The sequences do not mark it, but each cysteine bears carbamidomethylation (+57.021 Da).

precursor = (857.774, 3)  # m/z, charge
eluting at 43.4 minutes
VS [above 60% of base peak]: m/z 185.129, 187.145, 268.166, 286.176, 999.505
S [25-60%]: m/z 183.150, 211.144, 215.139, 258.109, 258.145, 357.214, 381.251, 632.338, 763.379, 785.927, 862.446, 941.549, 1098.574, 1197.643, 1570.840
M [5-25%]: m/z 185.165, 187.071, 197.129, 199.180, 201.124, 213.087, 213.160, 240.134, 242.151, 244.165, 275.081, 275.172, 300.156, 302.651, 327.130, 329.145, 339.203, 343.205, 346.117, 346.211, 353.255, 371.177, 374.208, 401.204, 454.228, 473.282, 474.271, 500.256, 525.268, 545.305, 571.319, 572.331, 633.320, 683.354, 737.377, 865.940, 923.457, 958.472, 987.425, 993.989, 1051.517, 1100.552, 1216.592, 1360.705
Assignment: AITLADAANCPLYVVHVMSAGAAQK
Certainty: 99%
Could also be: none found
Modified residues: only the fixed ones | Chemical formula: C112H183N31O34S2 | Calculated mass: 2570.2985 Da | Explained intensity: 74% | Bond coverage: 17 of 24 | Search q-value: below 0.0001 | Taxon: Echinococcus multilocularis | Precursor neutral mass: 2570.300 Da
Peak labels: 275.172 = y2, 346.211 = y3, 474.271 = y5, 545.305 = y6, 632.338 = y7, 763.379 = y8, 862.446 = y9, 999.505 = y10, 500.256 = y10 2+, 1098.574 = y11, 1197.643 = y12, 1360.705 = y13, 1570.840 = y15, 785.927 = y15 2+, 865.940 = y16 2+, 958.472 = y18 2+, 1051.517 = y20 2+, 185.129 = b2, 286.176 = b3, 258.145 = y2-NH3, 268.166 = b3-H2O, 381.251 = b4-H2O, 183.150 = int. PL-CO, 187.071 = int. AD, 187.145 = int. IT-CO, 197.129 = int. IT-H2O, 211.144 = int. PL, 215.139 = int. IT, 258.109 = int. ADA, 275.081 = int. NC, 300.156 = int. LAD, 329.145 = int. ADAA, 346.117 = int. ANC, 371.177 = int. CPL, 374.208 = int. PLY, 401.204 = int. TLAD

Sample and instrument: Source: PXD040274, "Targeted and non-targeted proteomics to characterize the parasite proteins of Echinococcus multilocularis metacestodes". Species sampled: Echinococcus multilocularis. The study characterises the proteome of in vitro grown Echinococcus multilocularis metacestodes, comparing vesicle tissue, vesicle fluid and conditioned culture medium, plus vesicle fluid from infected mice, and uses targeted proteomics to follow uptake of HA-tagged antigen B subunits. Experimental condition: material: metacestode vesicle tissue; method: nanoLC C18, Q Exactive, data-dependent label-free. Proteolysis: trypsin. Fragmentation = HCD.